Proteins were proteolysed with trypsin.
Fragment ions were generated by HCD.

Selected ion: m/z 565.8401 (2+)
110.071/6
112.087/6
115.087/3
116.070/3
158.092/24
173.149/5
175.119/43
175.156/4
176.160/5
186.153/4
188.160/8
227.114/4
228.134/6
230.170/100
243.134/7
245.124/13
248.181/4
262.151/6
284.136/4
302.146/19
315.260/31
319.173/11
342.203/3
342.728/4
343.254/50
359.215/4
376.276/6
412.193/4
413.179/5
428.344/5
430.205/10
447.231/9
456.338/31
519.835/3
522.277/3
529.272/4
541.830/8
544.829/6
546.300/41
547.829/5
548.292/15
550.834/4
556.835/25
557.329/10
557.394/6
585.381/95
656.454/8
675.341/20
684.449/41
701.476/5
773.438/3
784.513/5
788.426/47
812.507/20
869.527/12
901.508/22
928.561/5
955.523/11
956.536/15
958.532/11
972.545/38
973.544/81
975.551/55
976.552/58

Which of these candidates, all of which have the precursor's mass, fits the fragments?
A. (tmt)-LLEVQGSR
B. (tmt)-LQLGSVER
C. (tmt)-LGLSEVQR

A - (tmt)-LLEVQGSR. How many b and y ions match? 13 for A, 3 for B and 3 for C.

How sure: almost certain
Annotated peaks:
- imm. R-NH3, 112.087
- y1-NH3, 158.092
- y1, 175.119
- internal-VQ, 228.134
- intact tag, 230.170
- internal-LE, 243.134
- y2-NH3, 245.124
- y2, 262.151
- y3-NH3, 302.146
- a1, 315.260
- y3, 319.173
- internal-LEV, 342.203
- b1, 343.254
- a2, 428.344
- y4-NH3, 430.205
- y4, 447.231
- b2, 456.338
- y5-NH3, 529.272
- y5, 546.300
- precursor-H2O^2, 556.835
- precursor-NH3^2, 557.329
- b3, 585.381
- a4, 656.454
- y6, 675.341
- b4, 684.449
- a5, 784.513
- y7, 788.426
- b5, 812.507
- b6, 869.527